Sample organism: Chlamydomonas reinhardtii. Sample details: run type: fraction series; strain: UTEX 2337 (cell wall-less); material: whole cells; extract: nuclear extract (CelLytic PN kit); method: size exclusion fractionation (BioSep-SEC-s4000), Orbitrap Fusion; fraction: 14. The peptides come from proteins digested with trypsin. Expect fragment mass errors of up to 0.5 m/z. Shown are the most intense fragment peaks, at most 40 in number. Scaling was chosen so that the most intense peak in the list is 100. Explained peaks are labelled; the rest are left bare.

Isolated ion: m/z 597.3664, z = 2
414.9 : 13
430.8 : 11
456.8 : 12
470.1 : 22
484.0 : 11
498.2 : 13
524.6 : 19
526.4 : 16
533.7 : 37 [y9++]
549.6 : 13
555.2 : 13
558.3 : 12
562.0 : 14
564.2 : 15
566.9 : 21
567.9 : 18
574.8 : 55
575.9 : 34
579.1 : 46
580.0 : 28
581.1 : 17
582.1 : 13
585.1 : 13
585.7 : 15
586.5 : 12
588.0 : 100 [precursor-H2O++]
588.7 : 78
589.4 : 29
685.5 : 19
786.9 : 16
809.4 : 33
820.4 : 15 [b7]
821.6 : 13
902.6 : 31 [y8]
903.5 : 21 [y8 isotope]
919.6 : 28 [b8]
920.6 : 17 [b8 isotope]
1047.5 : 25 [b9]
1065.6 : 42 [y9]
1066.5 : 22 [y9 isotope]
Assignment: KYSNTLIVKK [90%]
Calculated monoisotopic mass: 1192.7180 Da; Bonds covered: 5 of 9; Neutral mass: 1192.718 Da; Stretches of unproven order: S3-I7